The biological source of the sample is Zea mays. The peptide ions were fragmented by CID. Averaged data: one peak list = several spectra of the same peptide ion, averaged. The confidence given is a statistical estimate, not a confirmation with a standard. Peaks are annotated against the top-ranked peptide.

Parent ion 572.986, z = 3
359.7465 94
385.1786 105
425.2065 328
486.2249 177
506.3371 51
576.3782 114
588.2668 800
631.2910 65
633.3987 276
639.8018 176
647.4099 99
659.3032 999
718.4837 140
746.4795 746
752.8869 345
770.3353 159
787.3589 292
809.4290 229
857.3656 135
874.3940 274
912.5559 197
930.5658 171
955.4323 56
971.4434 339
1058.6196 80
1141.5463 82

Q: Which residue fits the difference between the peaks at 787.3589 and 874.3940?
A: The interval measures 87.0351 and matches serine (S), residue mass 87.0320.

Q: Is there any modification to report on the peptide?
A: No modification to report.

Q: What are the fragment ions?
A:
- y3, 425.2065
- y4, 588.2668
- y5, 659.3032
- y6, 787.3589
- y7, 874.3940
- y8, 971.4434
- y8^2, 486.2249
- y10, 1141.5463
- y11^2, 639.8018
- y13^2, 752.8869
- y14^2, 809.4290
- b5, 576.3782
- b6, 633.3987
- b7, 746.4795
- b9, 930.5658
- b10, 1058.6196
- y6-NH3, 770.3353
- y6-H2O^2, 385.1786
- y7-NH3, 857.3656
- y11-NH3^2, 631.2910
- b9-H2O, 912.5559
- a7, 718.4837

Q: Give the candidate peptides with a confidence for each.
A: VLLIHGLPSQAYSYR
Reliability: confident

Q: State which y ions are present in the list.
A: y3, y4, y5, y6, y7, y8, y10, y11, y13 and y14.

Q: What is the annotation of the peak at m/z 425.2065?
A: m/z 425.2065, ion y3, the last 3 residues (SYR), charge 1+.

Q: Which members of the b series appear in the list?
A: b5, b6, b7, b9 and b10.

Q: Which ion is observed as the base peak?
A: The annotation at m/z 659.3032 is y5, which stands for the last 5 residues (AYSYR), charge 1+.